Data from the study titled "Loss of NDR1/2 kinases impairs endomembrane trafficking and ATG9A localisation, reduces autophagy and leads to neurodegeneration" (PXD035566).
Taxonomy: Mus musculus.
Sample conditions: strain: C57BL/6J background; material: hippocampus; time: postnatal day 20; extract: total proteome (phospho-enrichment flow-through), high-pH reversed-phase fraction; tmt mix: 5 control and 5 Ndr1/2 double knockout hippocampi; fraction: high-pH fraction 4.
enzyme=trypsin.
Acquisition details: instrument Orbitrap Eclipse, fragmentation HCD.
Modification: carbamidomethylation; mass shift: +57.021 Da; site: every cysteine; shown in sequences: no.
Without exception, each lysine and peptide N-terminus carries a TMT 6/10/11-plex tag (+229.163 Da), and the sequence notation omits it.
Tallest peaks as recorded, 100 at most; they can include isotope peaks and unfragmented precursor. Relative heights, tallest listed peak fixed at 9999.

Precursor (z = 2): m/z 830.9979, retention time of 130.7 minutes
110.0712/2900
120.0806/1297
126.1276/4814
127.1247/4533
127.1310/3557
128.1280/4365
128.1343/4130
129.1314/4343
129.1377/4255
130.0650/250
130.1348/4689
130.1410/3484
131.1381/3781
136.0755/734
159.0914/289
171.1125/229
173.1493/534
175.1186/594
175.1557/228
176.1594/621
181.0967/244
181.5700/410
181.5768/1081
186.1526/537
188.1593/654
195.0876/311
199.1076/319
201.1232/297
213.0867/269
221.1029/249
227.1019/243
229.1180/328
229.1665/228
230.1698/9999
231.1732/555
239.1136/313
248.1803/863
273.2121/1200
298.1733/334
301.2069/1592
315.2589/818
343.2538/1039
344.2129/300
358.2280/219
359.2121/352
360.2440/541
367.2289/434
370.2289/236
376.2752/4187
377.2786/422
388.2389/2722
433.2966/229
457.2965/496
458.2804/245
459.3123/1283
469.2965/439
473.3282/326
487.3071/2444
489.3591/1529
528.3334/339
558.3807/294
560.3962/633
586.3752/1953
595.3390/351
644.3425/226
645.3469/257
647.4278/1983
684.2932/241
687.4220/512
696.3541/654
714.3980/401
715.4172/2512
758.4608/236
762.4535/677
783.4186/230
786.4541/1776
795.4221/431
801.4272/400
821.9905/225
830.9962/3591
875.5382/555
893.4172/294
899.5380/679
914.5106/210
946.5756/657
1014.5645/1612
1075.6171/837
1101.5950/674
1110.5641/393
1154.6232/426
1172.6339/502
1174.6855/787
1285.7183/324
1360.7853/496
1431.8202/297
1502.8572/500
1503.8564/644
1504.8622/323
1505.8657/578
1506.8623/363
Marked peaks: y1 376.2752 | y2 489.3591 | y3 560.3962 | y4 647.4278 | y5 762.4535 | y6 875.5382 | y7 946.5756 | y8 1075.6171 | y9 1174.6855 | y11 1360.7853 | b1 301.2069 | b2 388.2389 | b3 487.3071 | b4 586.3752 | b5 715.4172 | b6 786.4541 | b7 899.5380 | b8 1014.5645 | b9 1101.5950 | b10 1172.6339 | b11 1285.7183 | b2-H2O 370.2289 | b3-H2O 469.2965 | b10-H2O 1154.6232 | a1 273.2121 | a2 360.2440 | a3 459.3123 | a4 558.3807 | a5 687.4220 | a6 758.4608 | p-H2O++ 821.9905 | p++ 830.9962 | internal VE-CO 201.1232 | internal VE 229.1180 | intact tag 230.1698 | reporter ion 126.1276 | reporter ion 127.1247 | reporter ion 127.1310 | reporter ion 128.1280 | reporter ion 128.1343 | reporter ion 129.1314 | reporter ion 129.1377 | reporter ion 130.1348 | reporter ion 130.1410 | reporter ion 131.1381 | intact tag 13C 231.1732 | y1 13C 377.2786
Peptide: ASVVEALDSALK
Reliability: very high
Modifications: only the fixed ones
Molecular formula: C68[13C]8H131N15[15N]2O23
Monoisotopic mass: 1659.9813 Da
Precursor mass error: -0.0 ppm
Share of listed intensity explained: 78%
Bonds covered: 11 of 11
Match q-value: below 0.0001
Source protein: Sorbin and SH3 domain-containing protein 2 (Sorbs2, Q3UTJ2)
Taxon: Mus musculus
Residues whose order the peaks leave open: none